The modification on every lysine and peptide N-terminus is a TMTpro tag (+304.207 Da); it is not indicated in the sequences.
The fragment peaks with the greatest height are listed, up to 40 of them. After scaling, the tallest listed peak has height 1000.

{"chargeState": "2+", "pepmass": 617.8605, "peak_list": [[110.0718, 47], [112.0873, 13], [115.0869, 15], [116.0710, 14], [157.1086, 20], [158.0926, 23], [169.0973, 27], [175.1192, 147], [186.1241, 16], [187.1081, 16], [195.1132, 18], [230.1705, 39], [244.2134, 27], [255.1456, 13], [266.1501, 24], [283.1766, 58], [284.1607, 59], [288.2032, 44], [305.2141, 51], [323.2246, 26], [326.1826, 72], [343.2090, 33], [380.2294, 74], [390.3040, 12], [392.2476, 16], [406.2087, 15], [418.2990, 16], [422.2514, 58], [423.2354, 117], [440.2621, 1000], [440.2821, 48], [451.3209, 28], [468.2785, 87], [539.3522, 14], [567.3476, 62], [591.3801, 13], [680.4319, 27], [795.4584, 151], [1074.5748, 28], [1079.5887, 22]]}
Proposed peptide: YVLDPPAR [confident, 99%]
Modified residues: only the fixed ones | Formula: C51[13C]7H92N12[15N]2O15 | Theoretical neutral mass: 1233.7042 Da | Matched intensity: 77% | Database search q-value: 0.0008 | Source protein: Valine--tRNA ligase (VARS1, P26640) | Taxon: Homo sapiens | Order not fixed by the main ion series: P6-A7
Labelled peaks: y4 440.2621, b4 795.4584, y1 175.1192, y4-NH3 423.2354, b1 468.2785, y3-NH3 326.1826, b2 567.3476, y4-H2O 422.2514, cleaved tag 305.2141, a1 440.2821, y3 343.2090, internal PA 169.0973, b3 680.4319, internal PPA 266.1501, y1-NH3 158.0926, y1-H2O 157.1086, internal PP 195.1132, a2 539.3522, imm. R-NH3 112.0873

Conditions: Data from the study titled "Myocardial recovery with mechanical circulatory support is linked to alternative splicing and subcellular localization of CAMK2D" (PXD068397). This sample is of Homo sapiens origin. Peptides were generated by digestion with trypsin. Measured on Q Exactive HF-X. Fragments with a clear isotope pattern were recalculated as singly charged ions.